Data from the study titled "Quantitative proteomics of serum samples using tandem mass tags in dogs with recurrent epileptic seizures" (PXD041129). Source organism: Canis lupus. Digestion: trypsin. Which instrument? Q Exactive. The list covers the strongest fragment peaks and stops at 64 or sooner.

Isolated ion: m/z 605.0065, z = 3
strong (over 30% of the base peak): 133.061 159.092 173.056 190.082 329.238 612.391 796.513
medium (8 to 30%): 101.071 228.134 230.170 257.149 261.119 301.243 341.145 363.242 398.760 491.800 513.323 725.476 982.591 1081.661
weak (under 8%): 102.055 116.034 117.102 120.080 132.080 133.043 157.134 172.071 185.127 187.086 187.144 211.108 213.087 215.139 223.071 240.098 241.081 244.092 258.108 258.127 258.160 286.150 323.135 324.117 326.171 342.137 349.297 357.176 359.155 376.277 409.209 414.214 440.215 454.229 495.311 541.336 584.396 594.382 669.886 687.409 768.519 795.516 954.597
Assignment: [TMT6plex]-VPSVLAWVQETIAGN (prob. 0.99)
Precursor error: -0.4 ppm
Cleavages seen: 10 of 14
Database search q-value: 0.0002
Order not shown by the fragments: P2-S3, Q9-I12
What each peak is: y1 = 133.061 | y2 = 190.082 | y3 = 261.119 | b1 = 329.238 | b3 = 513.323 | b4 = 612.391 | b5 = 725.476 | b6 = 796.513 | b7 = 982.591 | b8 = 1081.661 | y1-17 = 116.034 | y2-18 = 172.071 | y2-17 = 173.056 | y3-17 = 244.092 | y4-17 = 357.176 | b3-18 = 495.311 | b4-18 = 594.382 | a1 = 301.243 | a4 = 584.396 | a6 = 768.519 | a7 = 954.597 | int. LA-28 = 157.134 | int. LA = 185.127 | int. TI-28 = 187.144 | int. TI = 215.139 | int. VQ = 228.134 | int. QE-18 = 240.098 | int. QE = 258.108 | int. QET-18 = 341.145 | int. QET = 359.155 | int. WVQ = 414.214 | imm. Q = 101.071 | imm. E = 102.055 | imm. W = 159.092 | whole tag = 230.170